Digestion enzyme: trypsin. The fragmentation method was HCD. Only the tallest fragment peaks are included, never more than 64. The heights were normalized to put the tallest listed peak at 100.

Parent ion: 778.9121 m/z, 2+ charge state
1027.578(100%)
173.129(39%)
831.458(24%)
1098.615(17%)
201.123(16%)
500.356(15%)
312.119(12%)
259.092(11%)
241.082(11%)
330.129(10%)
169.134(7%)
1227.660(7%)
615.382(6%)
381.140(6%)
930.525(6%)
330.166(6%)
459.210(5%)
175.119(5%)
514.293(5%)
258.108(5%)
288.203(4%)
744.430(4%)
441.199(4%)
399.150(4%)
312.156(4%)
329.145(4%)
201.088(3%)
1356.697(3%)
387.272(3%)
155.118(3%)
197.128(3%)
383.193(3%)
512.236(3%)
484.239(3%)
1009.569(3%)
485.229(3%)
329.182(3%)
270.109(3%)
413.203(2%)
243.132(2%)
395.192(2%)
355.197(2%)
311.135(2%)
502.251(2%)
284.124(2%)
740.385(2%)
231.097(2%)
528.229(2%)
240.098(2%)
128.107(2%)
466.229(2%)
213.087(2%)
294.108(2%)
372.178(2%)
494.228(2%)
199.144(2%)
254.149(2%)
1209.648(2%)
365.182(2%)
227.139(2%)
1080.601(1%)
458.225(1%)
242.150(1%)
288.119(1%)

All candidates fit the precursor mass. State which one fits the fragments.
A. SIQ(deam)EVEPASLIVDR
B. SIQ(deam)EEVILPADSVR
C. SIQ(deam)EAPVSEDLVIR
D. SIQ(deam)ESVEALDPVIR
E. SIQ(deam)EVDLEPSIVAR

C fits best. Per candidate, the matched b and y ions number 8 for A, 7 for B, 16 for C, 9 for D and 7 for E.

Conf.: 99%
Assigned peaks: int. PV-CO = 169.134, a2 = 173.129, y1 = 175.119, int. PV = 197.128, int. EA = 201.088, b2 = 201.123, int. Q(deam)E-CO = 231.097, int. Q(deam)E-H2O = 241.082, int. IQ(deam) = 243.132, int. Q(deam)E = 259.092, y2 = 288.203, int. Q(deam)EA-H2O = 312.119, b3-H2O = 312.156, int. Q(deam)EA = 330.129, b3 = 330.166, int. APVS = 355.197, int. IQ(deam)E = 372.178, y3 = 387.272, int. PVSE = 413.203, b4-H2O = 441.199, b4 = 459.210, y4 = 500.356, b5-H2O = 512.236, y9^2+ = 514.293, int. PVSED = 528.229, y5 = 615.382, y6 = 744.430, y7 = 831.458, y8 = 930.525, y9-H2O = 1009.569, y9 = 1027.578, y10-H2O = 1080.601, y10 = 1098.615, y11-H2O = 1209.648, y11 = 1227.660, y12 = 1356.697